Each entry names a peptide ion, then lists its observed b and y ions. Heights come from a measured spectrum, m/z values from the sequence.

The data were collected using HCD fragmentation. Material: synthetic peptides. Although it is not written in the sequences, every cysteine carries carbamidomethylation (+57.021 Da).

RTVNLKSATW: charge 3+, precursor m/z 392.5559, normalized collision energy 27
205.10=100 y(1)+
584.35=98 b(5)+
471.27=55 b(4)+
712.45=33 b(6)+
435.76=26 b(8)++
357.22=23 b(3)+
400.24=20 b(7)++
486.29=18 b(9)++
592.31=11 y(5)+
306.14=11 y(2)+
258.16=9 b(2)+
459.76=5 y(8)++
356.73=5 b(6)++
353.20=4 y(6)++
870.52=3 b(8)+
236.14=3 b(4)++

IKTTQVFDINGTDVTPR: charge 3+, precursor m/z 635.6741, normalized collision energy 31
587.31=100 y(5)+
745.38=95 y(7)+
859.43=84 y(8)+
933.50=78 b(8)+
472.29=76 y(4)+
373.22=48 y(3)+
671.41=39 b(6)+
688.36=37 y(6)+
272.17=34 y(2)+
467.26=24 b(8)++
572.34=23 b(5)+
242.19=22 b(2)+
175.12=17 y(1)+
1046.59=16 b(9)+
818.48=12 b(7)+
972.51=10 y(9)+
609.33=9 b(11)++
1087.54=8 y(10)+
286.67=5 b(5)++
343.23=5 b(3)+
336.21=4 b(6)++

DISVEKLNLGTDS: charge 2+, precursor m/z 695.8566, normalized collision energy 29
229.12=100 b(2)+
1162.59=76 y(11)+
221.08=73 y(2)+
976.49=66 y(9)+
316.15=62 b(3)+
1075.56=27 y(10)+
847.45=25 y(8)+
785.44=24 b(7)+
899.48=23 b(8)+
1012.57=22 b(9)+
379.15=18 y(4)+
322.12=16 y(3)+
492.23=16 y(5)+
544.26=11 b(5)+
106.05=10 y(1)+
1069.59=9 b(10)+
606.27=7 y(6)+
1170.64=6 b(11)+
719.36=5 y(7)+
672.36=5 b(6)+
415.22=5 b(4)+
450.25=3 b(8)++
638.34=3 y(12)++
585.82=2 b(11)++
506.79=2 b(9)++
538.29=2 y(10)++
643.34=2 b(12)++

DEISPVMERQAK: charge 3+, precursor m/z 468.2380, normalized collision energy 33
479.76=100 y(8)++
523.28=76 y(9)++
245.08=43 b(2)+
762.39=39 y(6)+
579.82=19 y(10)++
861.46=18 y(7)+
147.11=15 y(1)+
958.51=13 y(8)+
631.35=12 y(5)+
431.23=10 y(7)++
502.31=6 y(4)+
381.70=5 y(6)++
218.15=3 y(2)+
644.34=3 y(11)++
1045.55=3 y(9)+
358.16=2 b(3)+
529.25=1 b(9)++
772.35=1 b(7)+

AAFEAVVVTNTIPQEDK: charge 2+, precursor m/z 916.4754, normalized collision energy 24
616.29=100 y(5)+
589.30=56 b(6)+
688.37=22 b(7)+
1243.65=21 y(11)+
1144.58=19 y(10)+
1045.52=18 y(9)+
490.23=16 b(5)+
787.43=12 b(8)+
944.47=8 y(8)+
419.19=8 b(4)+
888.48=6 b(9)+
729.38=6 y(6)+
1342.72=5 y(12)+
262.14=4 y(2)+
290.15=4 b(3)+
830.43=3 y(7)+
391.18=3 y(3)+
1103.57=2 b(11)+
1413.76=2 y(13)+
1002.53=2 b(10)+
519.24=2 y(4)+
845.44=1 y(15)++

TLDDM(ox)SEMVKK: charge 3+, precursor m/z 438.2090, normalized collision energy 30
549.74=100 y(9)++
147.11=60 y(1)+
275.21=49 y(2)+
721.39=46 y(6)+
215.14=38 b(2)+
492.23=36 y(8)++
606.29=33 y(10)++
505.32=32 y(4)+
434.72=30 y(7)++
634.36=22 y(5)+
868.43=16 y(7)+
374.28=14 y(3)+
445.19=6 b(4)+
983.45=5 y(8)+
1098.48=4 y(9)+

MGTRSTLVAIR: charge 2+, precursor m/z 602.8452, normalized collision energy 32
175.12=100 y(1)+
917.49=61 b(9)+
759.47=47 y(7)+
1030.57=35 b(10)+
846.45=29 b(8)+
747.38=21 b(7)+
446.22=16 b(4)+
458.31=15 y(4)+
359.24=14 y(3)+
672.44=12 y(6)+
571.39=11 y(5)+
423.73=10 b(8)++
189.07=8 b(2)+
537.32=8 y(10)++
290.12=7 b(3)+
459.25=6 b(9)++
288.20=5 y(2)+
533.25=4 b(5)+
508.81=3 y(9)++
515.79=3 b(10)++

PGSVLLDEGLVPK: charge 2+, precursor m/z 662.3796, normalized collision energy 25
244.17=100 y(2)+
870.49=51 y(8)+
1080.59=46 b(11)+
983.58=45 y(9)+
757.41=35 y(7)+
454.27=31 b(5)+
341.18=29 b(4)+
567.35=17 b(6)+
981.53=17 b(10)+
642.38=16 y(6)+
242.11=15 b(3)+
682.38=13 b(7)+
343.23=13 y(3)+
1226.70=11 y(12)+
155.08=11 b(2)+
1169.68=10 y(11)+
1082.65=9 y(10)+
513.34=7 y(5)+
811.42=5 b(8)+
868.44=3 b(9)+
147.11=3 y(1)+
456.32=2 y(4)+
492.29=1 y(9)++

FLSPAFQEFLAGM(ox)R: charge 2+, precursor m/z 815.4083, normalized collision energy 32
641.82=100 y(11)++
261.16=92 b(2)+
839.41=72 y(7)+
967.47=70 y(8)+
1114.54=69 y(9)+
710.37=56 y(6)+
450.21=55 y(4)+
1282.62=51 y(11)+
563.30=44 y(5)+
379.18=42 y(3)+
1185.57=33 y(10)+
1369.66=30 y(12)+
348.19=29 b(3)+
685.33=26 y(12)++
175.12=15 y(1)+
557.77=7 y(9)++
516.28=7 b(5)+
663.35=4 b(6)+
920.45=4 b(8)+
322.15=4 y(2)+
791.41=4 b(7)+
484.24=3 y(8)++